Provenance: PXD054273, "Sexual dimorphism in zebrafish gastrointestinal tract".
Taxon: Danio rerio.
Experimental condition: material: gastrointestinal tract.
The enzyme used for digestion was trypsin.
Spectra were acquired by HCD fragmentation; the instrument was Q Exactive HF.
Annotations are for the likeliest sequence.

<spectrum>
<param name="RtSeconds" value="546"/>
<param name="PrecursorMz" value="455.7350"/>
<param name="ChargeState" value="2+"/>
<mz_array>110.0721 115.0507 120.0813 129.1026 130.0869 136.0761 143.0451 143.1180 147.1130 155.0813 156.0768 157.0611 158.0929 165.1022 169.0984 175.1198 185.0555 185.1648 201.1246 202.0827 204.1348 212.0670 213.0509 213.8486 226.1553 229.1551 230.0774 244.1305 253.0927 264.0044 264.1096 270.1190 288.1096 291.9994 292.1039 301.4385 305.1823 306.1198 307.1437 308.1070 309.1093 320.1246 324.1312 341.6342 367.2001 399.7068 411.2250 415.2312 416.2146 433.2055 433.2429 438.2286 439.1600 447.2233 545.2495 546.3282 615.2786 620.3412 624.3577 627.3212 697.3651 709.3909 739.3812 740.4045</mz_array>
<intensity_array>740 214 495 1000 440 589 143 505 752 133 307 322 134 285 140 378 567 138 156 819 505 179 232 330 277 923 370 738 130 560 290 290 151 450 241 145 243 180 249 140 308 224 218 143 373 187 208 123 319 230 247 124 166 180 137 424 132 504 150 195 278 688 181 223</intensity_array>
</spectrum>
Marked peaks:
- 129.1026: y1-H2O+
- 130.0869: y1-NH3+
- 136.0761: imm Y
- 147.1130: y1+
- 185.0555: b2-NH3+
- 202.0827: b2+
- 305.1823: y3+
- 415.2312: y4-H2O+
- 416.2146: y4-NH3+
- 433.2429: y4+
- 447.2233: precursor-NH3++
- 546.3282: y5+
- 709.3909: y6+
Best match: SNYIQGTK 98%
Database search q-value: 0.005
Observed mass: 909.455 Da